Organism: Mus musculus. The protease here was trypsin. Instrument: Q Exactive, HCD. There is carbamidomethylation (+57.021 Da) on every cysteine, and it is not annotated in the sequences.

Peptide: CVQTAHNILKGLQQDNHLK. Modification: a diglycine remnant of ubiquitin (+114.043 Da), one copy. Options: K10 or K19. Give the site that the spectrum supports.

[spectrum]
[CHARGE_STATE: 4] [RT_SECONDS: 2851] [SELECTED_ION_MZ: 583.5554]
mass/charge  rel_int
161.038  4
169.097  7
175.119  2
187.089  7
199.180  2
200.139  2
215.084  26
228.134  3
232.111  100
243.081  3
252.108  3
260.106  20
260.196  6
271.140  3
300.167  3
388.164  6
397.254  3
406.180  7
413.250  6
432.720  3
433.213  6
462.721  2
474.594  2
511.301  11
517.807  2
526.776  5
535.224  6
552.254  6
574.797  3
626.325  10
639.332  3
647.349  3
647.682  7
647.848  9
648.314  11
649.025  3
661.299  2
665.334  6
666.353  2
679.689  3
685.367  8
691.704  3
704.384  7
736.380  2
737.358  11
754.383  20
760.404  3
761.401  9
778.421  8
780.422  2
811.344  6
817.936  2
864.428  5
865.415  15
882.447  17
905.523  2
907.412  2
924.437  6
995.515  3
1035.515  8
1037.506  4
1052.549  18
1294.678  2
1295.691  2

The site is K10, and the peptide is written CVQTAHNILK(+114.04)GLQQDNHLK. K10 accounts for y6 at 754.383, y7 at 882.447 and y9 at 1052.549, which K19 cannot do.

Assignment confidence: 99%
Annotated peaks: 232.111 is a2, 260.106 is b2, 754.383 is y6, 1052.549 is y9, 882.447 is y7, 865.415 is y7-NH3, 737.358 is y6-NH3, 511.301 is y4, 626.325 is y5, 647.848 is y10++, 1035.515 is y9-NH3, 704.384 is y11++, 406.180 is b7++, 260.196 is y2, 433.213 is y7-NH3++, 388.164 is b3, 413.250 is internal LK(+114.04)G, 811.344 is b7, 924.437 is b8, 864.428 is y7-H2O, 526.776 is y9++, 1037.506 is b9, 228.134 is internal VQ, 252.108 is internal HN, 639.332 is y10-NH3++, 432.720 is y7-H2O++, 397.254 is y3, 300.167 is internal K(+114.04)G, 995.515 is y8, 780.422 is b13-H2O++, 1295.691 is y10 isotope, 736.380 is y6-H2O, 462.721 is b8++, 907.412 is b8-NH3, 200.139 is internal VQ-CO, 1294.678 is y10, 817.936 is y13++